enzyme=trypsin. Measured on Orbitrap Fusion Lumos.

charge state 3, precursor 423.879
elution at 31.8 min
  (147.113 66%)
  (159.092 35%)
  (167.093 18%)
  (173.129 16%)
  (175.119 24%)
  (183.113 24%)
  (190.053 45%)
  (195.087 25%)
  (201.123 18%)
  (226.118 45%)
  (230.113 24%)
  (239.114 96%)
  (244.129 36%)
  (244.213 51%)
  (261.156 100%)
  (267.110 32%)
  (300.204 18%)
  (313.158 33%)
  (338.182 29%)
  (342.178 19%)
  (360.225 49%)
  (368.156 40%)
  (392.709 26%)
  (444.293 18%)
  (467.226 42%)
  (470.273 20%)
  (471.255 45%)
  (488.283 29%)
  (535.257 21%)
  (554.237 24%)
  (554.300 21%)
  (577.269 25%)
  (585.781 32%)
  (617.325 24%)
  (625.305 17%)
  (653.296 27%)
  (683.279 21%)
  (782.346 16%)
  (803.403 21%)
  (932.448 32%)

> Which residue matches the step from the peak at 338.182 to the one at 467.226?
It works out to 129.044, which fits glutamate (E) (residue mass 129.043).

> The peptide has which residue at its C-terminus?
Lysine, K.

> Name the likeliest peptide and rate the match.
VTHEWEQVNK
Confidence: almost certain, 99%

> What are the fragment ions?
y1 (147.113) | Imm-W (159.092) | a2 (173.129) | b2-H2O (183.113) | b2 (201.123) | internal TH (239.114) | y2-NH3 (244.129) | y2 (261.156) | internal HE (267.110) | b3 (338.182) | internal QVN (342.178) | y3 (360.225) | internal THE (368.156) | b4 (467.226) | y4-H2O (470.273) | y4-NH3 (471.255) | y4 (488.283) | y8^2 (535.257) | internal THEW (554.237) | y9-NH3^2 (577.269) | y9^2 (585.781) | y5 (617.325) | b6 (782.346) | y6 (803.403) | y7 (932.448)

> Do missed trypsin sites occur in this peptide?
No, none.